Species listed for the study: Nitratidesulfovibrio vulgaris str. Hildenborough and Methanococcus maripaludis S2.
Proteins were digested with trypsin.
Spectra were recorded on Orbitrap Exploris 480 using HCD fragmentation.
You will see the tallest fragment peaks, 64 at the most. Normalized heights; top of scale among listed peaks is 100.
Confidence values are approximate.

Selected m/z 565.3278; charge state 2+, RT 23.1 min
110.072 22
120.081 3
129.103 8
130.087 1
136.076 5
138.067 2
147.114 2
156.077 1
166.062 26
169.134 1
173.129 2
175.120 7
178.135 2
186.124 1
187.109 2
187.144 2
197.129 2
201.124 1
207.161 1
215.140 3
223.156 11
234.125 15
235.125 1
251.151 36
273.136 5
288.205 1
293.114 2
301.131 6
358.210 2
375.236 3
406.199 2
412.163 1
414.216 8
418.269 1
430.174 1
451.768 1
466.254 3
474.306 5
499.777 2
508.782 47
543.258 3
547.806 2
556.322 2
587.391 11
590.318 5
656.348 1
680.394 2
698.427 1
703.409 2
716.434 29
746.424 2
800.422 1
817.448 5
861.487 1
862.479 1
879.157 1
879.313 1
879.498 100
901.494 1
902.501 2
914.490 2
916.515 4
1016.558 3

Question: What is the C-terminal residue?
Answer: The residue is arginine (R).

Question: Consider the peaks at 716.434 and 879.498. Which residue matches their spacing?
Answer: Observed difference: 163.064. Matching residue: tyrosine (Y). Residue mass: 163.063.

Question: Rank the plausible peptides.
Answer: IHYEIVSIR - confident, 99%

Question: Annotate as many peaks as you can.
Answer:
imm(H)	110.072
imm(Y)	136.076
int. SI-CO	173.129
y1+	175.120
int. VS	187.109
int. SI	201.124
a2+	223.156
b2+	251.151
int. HY-CO	273.136
y2+	288.205
int. YE	293.114
int. HY	301.131
y3-NH3+	358.210
y3+	375.236
int. YEI	406.199
int. HYE-H2O	412.163
b3+	414.216
int. HYE	430.174
y4+	474.306
y8-H2O++	499.777
y8++	508.782
b4+	543.258
prec-H2O++	556.322
y5+	587.391
b5+	656.348
y6-H2O+	698.427
y6+	716.434
y7-H2O+	861.487
y7-NH3+	862.479
y7+	879.498
y8+	1016.558

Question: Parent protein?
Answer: Transcription elongation factor GreA (greA, Q725M4, Nitratidesulfovibrio vulgaris), residues 146 to 154.

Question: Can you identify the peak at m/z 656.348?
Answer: Peak m/z 656.348 -> b5+: the first 5 residues (IHYEI), charge 1+.

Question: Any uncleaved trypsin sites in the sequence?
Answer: Zero.

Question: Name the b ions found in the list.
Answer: b2, b3, b4 and b5.